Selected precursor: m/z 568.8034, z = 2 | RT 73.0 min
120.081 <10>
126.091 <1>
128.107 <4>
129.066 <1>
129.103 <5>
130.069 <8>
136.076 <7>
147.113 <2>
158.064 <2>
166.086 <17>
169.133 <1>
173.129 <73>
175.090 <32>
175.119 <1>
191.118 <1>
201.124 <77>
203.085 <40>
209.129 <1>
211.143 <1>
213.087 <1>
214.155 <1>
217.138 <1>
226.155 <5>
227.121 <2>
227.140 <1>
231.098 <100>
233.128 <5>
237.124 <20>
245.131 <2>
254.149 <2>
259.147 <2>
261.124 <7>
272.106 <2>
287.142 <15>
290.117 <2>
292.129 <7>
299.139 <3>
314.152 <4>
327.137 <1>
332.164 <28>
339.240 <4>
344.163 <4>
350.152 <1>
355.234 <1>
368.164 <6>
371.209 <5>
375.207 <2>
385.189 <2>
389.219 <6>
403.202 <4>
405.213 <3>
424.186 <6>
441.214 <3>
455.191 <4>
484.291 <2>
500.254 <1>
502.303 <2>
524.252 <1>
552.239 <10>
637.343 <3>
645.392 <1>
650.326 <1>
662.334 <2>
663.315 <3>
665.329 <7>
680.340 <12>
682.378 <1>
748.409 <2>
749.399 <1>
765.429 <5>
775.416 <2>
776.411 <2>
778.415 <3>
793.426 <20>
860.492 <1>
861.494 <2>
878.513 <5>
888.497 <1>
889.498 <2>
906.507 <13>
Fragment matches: y2 +PD at 231.098 | b2 +KP at 226.155 | b3 +Y at 389.219 | b5 +YQ at 680.340 | b6 +I at 793.426 | b7 +I at 906.507 | y2-H2O at 213.087 | b2-NH3 at 209.129 | b3-H2O at 371.209 | b5-H2O at 662.334 | b5-NH3 at 663.315 | b5-NH3(2+) at 332.164 | b6-H2O at 775.416 | b7-H2O at 888.497 | a6 at 765.429 | a7 at 878.513 | QII internal at 355.234 | YQI internal at 405.213 | PYY internal at 424.186 | YYQ internal at 455.191 | PYYQI internal at 665.329 | PYYQII internal at 778.415 | immonium Y at 136.076
Peptide: KPYYQIIPD - secure
Chemical formula: C55H81N11O15
Calculated monoisotopic mass: 1135.5914 Da
Precursor error: +0.8 ppm
Intensity explained: 37%
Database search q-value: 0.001
Residues the ladder does not order: K1-P2, Y4-Q5, P8-D9

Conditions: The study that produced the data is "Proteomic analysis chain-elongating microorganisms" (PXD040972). Sample conditions: organism: Clostridium kluyveri-dominated enrichment culture; material: cell pellet; medium: mineral medium. Digestion enzyme: trypsin. Precursors were fragmented using HCD; instrument: Q Exactive.